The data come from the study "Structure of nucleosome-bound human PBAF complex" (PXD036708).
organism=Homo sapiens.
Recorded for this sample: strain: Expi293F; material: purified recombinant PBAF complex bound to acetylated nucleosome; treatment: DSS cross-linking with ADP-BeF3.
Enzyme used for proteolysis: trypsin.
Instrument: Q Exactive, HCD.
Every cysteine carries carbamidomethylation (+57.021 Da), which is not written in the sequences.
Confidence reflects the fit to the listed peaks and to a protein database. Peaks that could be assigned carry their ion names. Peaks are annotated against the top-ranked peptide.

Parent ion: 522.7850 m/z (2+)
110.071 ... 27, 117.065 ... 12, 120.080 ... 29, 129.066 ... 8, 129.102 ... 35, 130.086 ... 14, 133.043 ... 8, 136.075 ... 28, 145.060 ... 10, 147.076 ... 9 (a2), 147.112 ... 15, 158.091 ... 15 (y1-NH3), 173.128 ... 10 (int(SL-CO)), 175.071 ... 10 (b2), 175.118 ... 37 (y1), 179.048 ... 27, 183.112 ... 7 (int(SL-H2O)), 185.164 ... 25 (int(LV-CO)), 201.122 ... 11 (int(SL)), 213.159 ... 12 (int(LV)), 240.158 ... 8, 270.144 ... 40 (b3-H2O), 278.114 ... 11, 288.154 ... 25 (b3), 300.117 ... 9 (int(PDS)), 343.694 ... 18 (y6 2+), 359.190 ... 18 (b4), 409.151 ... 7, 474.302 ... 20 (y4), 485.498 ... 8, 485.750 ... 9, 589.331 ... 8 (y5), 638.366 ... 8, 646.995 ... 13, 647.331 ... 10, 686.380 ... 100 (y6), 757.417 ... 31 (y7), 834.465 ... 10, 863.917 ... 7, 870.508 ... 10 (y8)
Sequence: SSLAPDSLVR, 99%
Modified residues: none
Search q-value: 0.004
Protein: Chromatin-remodeling ATPase INO80 (INO80, Q9ULG1)
Neutral mass: 1043.555 Da